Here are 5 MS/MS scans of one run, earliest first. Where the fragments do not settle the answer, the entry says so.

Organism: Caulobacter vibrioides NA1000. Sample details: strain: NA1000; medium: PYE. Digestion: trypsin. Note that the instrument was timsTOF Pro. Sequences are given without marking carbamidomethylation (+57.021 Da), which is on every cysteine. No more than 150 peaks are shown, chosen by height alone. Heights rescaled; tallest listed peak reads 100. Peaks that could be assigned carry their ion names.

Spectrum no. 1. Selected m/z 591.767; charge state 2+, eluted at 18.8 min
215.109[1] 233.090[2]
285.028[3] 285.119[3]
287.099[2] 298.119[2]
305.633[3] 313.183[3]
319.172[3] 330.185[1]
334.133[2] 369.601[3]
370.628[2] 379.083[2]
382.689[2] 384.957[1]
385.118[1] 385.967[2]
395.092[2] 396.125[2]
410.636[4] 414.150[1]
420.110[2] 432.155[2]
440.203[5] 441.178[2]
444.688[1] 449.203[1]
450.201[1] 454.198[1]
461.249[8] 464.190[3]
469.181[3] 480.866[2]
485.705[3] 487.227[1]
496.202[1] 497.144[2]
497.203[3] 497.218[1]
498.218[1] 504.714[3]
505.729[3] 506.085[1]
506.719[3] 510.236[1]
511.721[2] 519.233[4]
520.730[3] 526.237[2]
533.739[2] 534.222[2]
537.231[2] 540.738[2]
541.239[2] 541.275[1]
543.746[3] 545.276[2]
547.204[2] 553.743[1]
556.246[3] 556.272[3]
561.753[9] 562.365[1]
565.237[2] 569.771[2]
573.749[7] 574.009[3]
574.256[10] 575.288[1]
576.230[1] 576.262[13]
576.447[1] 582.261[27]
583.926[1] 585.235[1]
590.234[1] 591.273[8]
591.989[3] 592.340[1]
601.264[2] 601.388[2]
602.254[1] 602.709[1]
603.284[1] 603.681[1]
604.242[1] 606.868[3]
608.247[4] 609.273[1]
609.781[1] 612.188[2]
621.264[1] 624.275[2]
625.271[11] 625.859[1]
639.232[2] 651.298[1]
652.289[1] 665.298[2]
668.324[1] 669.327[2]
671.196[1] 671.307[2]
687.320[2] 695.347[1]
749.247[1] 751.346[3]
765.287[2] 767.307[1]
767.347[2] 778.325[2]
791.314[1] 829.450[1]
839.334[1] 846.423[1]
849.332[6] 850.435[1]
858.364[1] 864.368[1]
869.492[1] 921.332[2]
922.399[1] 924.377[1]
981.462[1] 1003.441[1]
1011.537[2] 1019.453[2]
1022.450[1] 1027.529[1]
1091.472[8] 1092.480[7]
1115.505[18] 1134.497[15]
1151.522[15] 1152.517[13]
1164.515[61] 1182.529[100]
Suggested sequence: no reliable match
Neutral mass: 1181.519 Da

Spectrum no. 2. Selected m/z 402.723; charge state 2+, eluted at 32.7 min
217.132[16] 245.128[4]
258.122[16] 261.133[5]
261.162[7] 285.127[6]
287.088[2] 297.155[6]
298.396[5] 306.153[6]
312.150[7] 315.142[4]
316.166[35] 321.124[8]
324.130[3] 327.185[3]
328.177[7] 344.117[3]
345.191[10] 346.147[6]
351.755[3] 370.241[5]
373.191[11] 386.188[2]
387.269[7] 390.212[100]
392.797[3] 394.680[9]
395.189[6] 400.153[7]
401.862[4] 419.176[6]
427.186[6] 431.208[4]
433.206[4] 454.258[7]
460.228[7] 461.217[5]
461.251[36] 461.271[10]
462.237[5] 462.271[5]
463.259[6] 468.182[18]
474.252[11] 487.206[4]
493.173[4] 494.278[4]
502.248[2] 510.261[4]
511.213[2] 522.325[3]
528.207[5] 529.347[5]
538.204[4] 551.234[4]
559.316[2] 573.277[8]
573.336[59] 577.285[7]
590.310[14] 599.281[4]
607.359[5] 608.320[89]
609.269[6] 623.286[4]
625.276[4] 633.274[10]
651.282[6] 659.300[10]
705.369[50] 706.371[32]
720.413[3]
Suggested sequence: no peptide assigned
Neutral mass: 803.431 Da

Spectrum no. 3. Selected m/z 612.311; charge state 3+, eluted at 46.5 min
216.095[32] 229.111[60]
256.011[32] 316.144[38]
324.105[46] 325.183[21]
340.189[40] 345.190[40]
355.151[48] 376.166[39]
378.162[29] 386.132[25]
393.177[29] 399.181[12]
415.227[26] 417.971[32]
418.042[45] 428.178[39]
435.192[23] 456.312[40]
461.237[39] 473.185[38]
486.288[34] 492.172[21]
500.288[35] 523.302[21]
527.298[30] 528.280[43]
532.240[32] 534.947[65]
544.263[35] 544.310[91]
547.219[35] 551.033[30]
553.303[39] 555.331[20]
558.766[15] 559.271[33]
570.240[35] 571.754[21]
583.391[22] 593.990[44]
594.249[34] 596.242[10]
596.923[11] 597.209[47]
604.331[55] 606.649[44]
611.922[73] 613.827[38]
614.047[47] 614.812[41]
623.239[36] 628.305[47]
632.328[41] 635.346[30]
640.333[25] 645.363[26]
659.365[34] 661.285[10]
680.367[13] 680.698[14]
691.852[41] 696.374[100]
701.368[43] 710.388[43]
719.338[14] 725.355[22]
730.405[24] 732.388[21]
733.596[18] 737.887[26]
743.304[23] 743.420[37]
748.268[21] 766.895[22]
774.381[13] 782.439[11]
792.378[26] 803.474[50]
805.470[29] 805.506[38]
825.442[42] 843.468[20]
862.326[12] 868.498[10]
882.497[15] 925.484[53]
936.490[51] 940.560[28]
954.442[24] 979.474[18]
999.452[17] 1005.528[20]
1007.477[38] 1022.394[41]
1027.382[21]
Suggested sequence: unidentified
Neutral mass: 1833.911 Da

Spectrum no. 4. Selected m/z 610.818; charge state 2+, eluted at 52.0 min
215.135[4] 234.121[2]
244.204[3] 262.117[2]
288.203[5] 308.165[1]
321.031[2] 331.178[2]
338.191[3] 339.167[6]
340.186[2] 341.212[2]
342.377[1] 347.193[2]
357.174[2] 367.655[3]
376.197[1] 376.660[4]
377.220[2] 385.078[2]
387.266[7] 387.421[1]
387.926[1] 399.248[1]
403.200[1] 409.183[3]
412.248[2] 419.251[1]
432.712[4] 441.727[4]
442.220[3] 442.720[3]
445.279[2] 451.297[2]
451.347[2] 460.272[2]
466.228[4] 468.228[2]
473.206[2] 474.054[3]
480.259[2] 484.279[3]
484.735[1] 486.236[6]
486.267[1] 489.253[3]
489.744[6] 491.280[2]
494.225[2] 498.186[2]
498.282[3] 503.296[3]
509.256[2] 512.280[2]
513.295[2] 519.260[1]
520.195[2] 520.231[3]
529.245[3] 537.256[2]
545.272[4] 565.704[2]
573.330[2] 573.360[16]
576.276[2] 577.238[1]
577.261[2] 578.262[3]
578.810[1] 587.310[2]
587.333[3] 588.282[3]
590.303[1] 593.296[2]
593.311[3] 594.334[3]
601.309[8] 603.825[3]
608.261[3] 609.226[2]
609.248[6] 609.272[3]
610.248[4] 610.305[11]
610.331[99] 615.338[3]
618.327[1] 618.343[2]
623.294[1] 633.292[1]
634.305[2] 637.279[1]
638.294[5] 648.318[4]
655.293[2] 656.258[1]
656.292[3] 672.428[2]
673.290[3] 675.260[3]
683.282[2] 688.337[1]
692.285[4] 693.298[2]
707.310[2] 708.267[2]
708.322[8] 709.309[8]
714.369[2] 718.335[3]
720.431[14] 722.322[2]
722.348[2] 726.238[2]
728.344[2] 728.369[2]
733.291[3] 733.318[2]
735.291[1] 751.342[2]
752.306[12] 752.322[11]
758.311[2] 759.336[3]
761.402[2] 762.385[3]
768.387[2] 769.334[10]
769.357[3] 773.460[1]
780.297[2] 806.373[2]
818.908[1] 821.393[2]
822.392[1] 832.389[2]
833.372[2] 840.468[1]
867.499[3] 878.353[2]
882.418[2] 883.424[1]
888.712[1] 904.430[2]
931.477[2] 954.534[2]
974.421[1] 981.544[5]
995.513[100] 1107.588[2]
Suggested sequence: no confident match
Neutral mass: 1219.621 Da

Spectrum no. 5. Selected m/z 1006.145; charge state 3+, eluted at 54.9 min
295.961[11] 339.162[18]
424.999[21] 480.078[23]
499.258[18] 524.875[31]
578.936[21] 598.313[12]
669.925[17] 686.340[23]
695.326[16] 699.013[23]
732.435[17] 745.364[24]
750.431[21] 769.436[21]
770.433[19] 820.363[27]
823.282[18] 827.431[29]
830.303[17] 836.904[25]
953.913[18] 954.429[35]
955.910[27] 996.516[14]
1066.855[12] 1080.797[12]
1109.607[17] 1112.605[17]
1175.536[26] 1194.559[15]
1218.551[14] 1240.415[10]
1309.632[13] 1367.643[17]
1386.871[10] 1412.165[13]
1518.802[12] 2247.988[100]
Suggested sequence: not identified
Neutral mass: 3015.413 Da